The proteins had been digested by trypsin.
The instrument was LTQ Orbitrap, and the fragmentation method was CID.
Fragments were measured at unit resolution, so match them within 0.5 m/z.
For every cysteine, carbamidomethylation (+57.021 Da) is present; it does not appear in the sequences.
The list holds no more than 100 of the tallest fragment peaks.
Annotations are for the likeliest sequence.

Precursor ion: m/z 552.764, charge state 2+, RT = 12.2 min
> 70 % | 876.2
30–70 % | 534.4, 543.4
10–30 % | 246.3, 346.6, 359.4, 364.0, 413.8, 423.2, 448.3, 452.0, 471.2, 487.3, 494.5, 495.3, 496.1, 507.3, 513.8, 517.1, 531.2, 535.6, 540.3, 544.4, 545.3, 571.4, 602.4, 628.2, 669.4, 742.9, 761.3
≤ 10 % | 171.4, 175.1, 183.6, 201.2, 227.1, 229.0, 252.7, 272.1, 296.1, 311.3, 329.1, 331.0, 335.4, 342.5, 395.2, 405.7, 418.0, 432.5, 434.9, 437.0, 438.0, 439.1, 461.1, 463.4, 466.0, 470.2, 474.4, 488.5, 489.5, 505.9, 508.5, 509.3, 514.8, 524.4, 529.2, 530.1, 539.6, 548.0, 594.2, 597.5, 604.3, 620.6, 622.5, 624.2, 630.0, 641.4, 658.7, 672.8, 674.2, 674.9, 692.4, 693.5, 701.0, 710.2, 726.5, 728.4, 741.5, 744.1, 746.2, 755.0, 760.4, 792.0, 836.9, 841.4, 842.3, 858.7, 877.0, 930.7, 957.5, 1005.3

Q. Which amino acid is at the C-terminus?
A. R, that is, arginine.

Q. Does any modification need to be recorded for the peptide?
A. None to report.

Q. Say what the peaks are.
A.
mz,ion
175.1,y(1)
246.3,y(2)
359.4,y(3)
545.3,y(5)
761.3,y(7)
876.2,y(8)
471.2,y(4)-17
841.4,b(8)-18
201.2,a(2)
543.4,p-18(2+)
877.0,y(8) iso1

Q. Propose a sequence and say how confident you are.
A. VEDSEGEIAR
Conf.: 0.99

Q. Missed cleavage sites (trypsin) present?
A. Zero missed sites.